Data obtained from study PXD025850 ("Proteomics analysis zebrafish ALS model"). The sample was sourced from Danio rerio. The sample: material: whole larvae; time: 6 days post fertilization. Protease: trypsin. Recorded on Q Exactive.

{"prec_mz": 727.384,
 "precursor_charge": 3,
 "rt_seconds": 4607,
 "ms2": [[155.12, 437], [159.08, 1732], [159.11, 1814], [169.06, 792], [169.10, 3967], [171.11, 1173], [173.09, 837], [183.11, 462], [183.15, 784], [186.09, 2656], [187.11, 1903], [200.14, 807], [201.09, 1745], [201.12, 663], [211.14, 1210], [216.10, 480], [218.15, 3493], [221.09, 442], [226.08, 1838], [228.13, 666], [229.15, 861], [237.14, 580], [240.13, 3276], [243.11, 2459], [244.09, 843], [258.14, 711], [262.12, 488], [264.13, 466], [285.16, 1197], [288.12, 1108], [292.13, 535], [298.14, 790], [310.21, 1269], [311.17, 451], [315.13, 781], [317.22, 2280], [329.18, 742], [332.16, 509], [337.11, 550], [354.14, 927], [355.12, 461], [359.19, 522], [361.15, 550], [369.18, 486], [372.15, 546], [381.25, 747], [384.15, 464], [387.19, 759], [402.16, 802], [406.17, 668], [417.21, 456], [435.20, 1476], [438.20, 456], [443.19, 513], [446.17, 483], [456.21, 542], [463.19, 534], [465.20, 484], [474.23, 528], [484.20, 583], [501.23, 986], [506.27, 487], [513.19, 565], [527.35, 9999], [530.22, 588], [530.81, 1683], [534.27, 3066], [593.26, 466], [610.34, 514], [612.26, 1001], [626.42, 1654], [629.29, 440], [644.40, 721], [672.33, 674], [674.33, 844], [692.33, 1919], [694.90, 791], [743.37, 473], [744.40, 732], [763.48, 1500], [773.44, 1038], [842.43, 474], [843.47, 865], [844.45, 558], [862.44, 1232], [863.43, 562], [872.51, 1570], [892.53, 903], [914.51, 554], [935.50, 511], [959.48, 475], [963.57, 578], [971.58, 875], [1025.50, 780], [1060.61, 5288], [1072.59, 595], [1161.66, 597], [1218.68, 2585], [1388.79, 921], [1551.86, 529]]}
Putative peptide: VSAENQYGIGTPAEHVPIVAK
Match probability: 0.99
Modified residues: none; Chemical formula: C97H154N26O31; Theoretical neutral mass: 2179.1273 Da; Intensity explained: 72%; Bond coverage: 16 of 20; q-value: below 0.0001; Protein: Titin isoform X1 (ttn.1, A0AC58GHJ4); Protein positions: 8131-8151; Organism: Danio rerio; Observed mass: 2179.130 Da
Annotated peaks: 218.15 (y2+), 317.22 (y3+), 159.11 (y3++), 527.35 (y5+), 626.42 (y6+), 763.48 (y7+), 892.53 (y8+), 963.57 (y9+), 1060.61 (y10+), 530.81 (y10++), 1161.66 (y11+), 1218.68 (y12+), 1388.79 (y14+), 694.90 (y14++), 1551.86 (y15+), 187.11 (b2+), 258.14 (b3+), 387.19 (b4+), 501.23 (b5+), 629.29 (b6+), 200.14 (y2-H2O+), 201.12 (y2-NH3+), 169.10 (b2-H2O+), 240.13 (b3-H2O+), 369.18 (b4-H2O+), 484.20 (b5-NH3+), 612.26 (b6-NH3+), 359.19 (a4+), 159.08 (internal SA), 171.11 (internal GI), 173.09 (internal AE-CO), 183.15 (internal PI-CO), 201.09 (internal AE), 211.14 (internal PI), 216.10 (internal EN-CO), 221.09 (internal YG), 226.08 (internal EN-H2O), 228.13 (internal GIG), 237.14 (internal HV), 243.11 (internal NQ), 244.09 (internal EN), 264.13 (internal QY-CO), 288.12 (internal SAE), 292.13 (internal QY), 298.14 (internal PAE), 310.21 (internal VPI), 315.13 (internal AEN), 329.18 (internal GIGT), 354.14 (internal ENQ-H2O), 372.15 (internal ENQ), 381.25 (internal PIVA), 402.16 (internal SAEN), 406.17 (internal NQY), 435.20 (internal PAEH), 443.19 (internal AENQ), 463.19 (internal NQYG), 534.27 (internal PAEHV)